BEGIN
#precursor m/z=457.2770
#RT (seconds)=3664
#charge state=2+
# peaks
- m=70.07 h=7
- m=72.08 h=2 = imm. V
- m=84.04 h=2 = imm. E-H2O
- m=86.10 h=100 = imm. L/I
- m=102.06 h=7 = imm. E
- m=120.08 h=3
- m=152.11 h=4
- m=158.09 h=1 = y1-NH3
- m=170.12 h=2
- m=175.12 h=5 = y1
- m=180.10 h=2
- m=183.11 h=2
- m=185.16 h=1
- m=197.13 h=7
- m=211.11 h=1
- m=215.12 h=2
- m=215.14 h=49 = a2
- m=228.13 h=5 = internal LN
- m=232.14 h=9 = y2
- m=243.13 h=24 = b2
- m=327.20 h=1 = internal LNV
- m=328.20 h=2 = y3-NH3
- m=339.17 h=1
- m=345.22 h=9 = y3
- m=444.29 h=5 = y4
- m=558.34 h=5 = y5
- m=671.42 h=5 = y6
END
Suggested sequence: LELNVLGR
Conf.: confident
Mods: none; Molecular formula: C40H72N12O12; Error: +0.2 ppm; Matched intensity: 88%; Bond coverage: 6 of 7; Protein match: Asparagine--tRNA ligase (asnS, A0A0B6AUY3); Position in protein: 255-262; Observed mass: 912.539 Da

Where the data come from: Sample origin: Priestia megaterium NBRC 15308 = ATCC 14581. The study examines the expression of two isoleucyl-tRNA synthetase genes (ileS1, constitutive; ileS2, stress-induced and conferring mupirocin resistance) in Priestia megaterium. Cells were grown under control conditions and with mupirocin, and their proteomes were analysed. Experimental condition: strain: NBRC 15308 (ATCC 14581). The sample was digested using trypsin. What were the spectra measured on? Q Exactive.